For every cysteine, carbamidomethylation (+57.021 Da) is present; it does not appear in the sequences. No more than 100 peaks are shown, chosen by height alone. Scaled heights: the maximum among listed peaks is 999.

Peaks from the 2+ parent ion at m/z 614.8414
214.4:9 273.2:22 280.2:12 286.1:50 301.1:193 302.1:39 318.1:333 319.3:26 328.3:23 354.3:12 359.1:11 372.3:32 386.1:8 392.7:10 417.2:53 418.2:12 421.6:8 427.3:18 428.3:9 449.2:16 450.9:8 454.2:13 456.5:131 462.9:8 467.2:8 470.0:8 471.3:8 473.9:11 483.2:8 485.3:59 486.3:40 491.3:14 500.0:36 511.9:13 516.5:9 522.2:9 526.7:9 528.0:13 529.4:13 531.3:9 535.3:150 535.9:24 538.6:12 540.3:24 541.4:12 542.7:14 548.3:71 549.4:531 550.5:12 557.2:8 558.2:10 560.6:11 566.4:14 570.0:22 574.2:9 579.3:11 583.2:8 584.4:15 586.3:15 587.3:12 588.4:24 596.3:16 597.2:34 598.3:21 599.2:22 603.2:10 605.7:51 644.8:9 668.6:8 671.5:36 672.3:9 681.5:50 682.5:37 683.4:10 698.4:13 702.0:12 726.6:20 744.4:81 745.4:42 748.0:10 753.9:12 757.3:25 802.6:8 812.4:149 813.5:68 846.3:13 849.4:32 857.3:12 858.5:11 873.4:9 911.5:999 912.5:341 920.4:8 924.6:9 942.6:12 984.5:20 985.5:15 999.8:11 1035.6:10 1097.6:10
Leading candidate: AGDKLPVMVWI [almost certain]
Precursor error: -0.3 ppm
Explained intensity: 68%
Peptide ends: one end was not made by the enzyme
Annotated peaks: 318.1 -> y2 +WI; 417.2 -> y3 +V; 548.3 -> y4 +M; 744.4 -> y6 +PV; 372.3 -> b4; 485.3 -> b5 +L; 681.5 -> b7 +PV; 812.4 -> b8 +M; 911.5 -> b9 +V; 456.5 -> b9²⁺; 549.4 -> b10²⁺ +W; 301.1 -> y2-NH3; 418.2 -> y3 isotope; 745.4 -> y6 isotope; 813.5 -> b8 isotope; 912.5 -> b9 isotope

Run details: Species sampled: Acanthamoeba castellanii. Experimental condition: strain: ATCC 30010; material: extracellular vesicles from culture supernatant; medium: PYG medium (proteose peptone yeast extract glucose); extract: exosome-like vesicle protein, trypsin digest, desalted. The enzyme used for digestion was trypsin. Mass spectrometer LTQ Orbitrap, fragmentation CID. The fragment scans are low resolution (about ±0.5 m/z).